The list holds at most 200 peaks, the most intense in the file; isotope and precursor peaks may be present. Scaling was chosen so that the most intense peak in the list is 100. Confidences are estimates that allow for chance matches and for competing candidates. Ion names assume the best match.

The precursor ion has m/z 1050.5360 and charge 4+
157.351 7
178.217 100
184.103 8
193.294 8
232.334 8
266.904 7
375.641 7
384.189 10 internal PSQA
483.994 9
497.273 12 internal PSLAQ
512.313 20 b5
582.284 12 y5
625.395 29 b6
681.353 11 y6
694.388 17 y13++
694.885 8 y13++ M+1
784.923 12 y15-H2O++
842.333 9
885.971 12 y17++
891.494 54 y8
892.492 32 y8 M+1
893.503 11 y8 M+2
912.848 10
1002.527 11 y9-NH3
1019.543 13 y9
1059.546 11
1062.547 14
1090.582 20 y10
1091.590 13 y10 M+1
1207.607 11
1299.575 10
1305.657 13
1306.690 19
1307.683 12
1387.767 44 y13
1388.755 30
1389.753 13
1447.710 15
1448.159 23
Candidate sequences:
  IDLAVLLGK[GG]TPSTMENDSSNLDPSQAPSLAQPLVFSNSK (confidence 0.60)
  other (confidence 0.40)

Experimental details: The analysed material came from Homo sapiens. Protease used: trypsin. Spectra were acquired by HCD fragmentation; the instrument was Orbitrap Fusion Lumos.